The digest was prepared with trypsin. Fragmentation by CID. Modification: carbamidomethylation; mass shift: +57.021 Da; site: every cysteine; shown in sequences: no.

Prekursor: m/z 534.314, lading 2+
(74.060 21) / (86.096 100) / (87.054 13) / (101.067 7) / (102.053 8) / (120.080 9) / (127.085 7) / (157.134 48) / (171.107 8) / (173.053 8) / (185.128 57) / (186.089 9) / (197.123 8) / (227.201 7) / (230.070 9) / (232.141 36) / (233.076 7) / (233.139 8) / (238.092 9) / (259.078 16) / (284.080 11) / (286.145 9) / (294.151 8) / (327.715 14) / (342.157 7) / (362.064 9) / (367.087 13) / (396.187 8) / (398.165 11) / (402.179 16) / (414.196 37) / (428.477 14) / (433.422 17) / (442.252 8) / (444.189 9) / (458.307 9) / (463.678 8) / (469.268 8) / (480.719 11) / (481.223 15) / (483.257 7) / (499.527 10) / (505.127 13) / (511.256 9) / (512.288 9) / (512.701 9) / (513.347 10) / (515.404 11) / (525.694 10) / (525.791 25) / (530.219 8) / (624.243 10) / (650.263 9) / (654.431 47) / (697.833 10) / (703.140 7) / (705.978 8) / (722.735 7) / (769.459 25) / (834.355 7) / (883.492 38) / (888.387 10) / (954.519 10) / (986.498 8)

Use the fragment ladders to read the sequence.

The neutral mass is 1066.613 Da for the 2+ precursor at m/z 534.314.

y series, C-terminal end first, starting from the mass of water plus a proton (19.018):
y2 232.141: +213.123 = possibly G + R, or N + V
y4 458.307: +226.166 = possibly L/I + L/I
y6 654.431: +196.124 = possibly P + V
y7 769.459: +115.028 = D
y8 883.492: +114.033 = N
y9 954.519: +71.027 = A
Subtract the last y ion from the whole peptide (MH+): 113.10 = L/I

Stepping through the b ions from the N-terminus, beginning from a proton (1.007):
b2 185.128: +184.121 = possibly A + L/I
b4 414.196: +229.068 = possibly D + N
b5 511.256: +97.060 = P

Joining the ladders at b 511.256 and y 458.307: 99.06 = V

Putting the steps together: LANDPV[226.166 Da][213.123 Da]. This is not a full sequence. Any L could be I.

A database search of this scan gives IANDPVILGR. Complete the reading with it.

226.166 Da is IL, whose residues add up to 226.168.
213.123 Da is GR, whose residues add up to 213.123.
Peptide mass: 1066.613 Da (calculated).

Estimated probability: 0.99
Ions assigned:
mz,ion
86.096,immonium L/I
87.054,immonium N
157.134,a2
185.128,b2
186.089,internal AN
232.141,y2
327.715,y6++
396.187,b4-H2O
398.165,internal ANDP
414.196,b4
442.252,y8++
458.307,y4
469.268,y9-NH3++
483.257,a5
511.256,b5
525.791,precursor-NH3++
654.431,y6
769.459,y7
883.492,y8
954.519,y9